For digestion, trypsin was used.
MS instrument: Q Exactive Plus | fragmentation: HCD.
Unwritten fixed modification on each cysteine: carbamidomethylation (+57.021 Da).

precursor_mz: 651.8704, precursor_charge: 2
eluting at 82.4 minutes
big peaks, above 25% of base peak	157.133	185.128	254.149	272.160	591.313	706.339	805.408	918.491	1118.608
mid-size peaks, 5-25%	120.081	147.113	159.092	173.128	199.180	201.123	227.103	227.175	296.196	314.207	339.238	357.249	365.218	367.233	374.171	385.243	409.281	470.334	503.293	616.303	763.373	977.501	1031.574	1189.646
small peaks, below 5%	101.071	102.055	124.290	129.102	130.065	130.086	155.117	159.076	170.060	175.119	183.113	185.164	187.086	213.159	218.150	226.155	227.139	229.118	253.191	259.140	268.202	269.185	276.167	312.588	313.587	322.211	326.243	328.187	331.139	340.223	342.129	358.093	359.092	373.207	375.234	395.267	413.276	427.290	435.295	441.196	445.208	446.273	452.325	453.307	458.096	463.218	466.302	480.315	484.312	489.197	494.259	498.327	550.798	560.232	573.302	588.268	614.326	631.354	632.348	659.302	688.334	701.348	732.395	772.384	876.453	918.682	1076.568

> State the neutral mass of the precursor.
Using (m/z − 1.00728) × 2, the mass is 1301.726 Da.

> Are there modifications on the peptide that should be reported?
Nope.

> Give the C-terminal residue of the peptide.
Lysine (K)

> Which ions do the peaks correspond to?
147.113 y1 +K, 218.150 y2 +A, 365.218 y3 +F, 494.259 y4 +E, 591.313 y5 +P, 706.339 y6 +D, 805.408 y7 +V, 918.491 y8 +L, 1031.574 y9 +L, 1118.608 y10 +S, 1189.646 y11 +A, 185.128 b2 +LA, 272.160 b3 +S, 385.243 b4 +L, 498.327 b5 +L, 129.102 y1-H2O, 130.086 y1-NH3, 201.123 y2-NH3, 573.302 y5-H2O, 688.334 y6-H2O, 550.798 y10-H2O++, 254.149 b3-H2O, 367.233 b4-H2O, 480.315 b5-H2O, 157.133 a2, 357.249 a4, 470.334 a5, 159.076 int(AS), 185.164 int(LV-CO), 199.180 int(LL-CO), 213.159 int(LV), 227.103 int(PE), 227.175 int(LL), 296.196 int(SLL-H2O), 314.207 int(SLL), 326.243 int(LLV), 328.187 int(LVD), 342.129 int(DPE), 374.171 int(PEF), 413.276 int(SLLV), 441.196 int(VDPE), 445.208 int(PEFA), 489.197 int(DPEF), 102.055 Imm-E, 120.081 Imm-F

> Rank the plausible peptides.
LASLLVDPEFAK
Assignment confidence: confident

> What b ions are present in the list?
b2, b3, b4 and b5.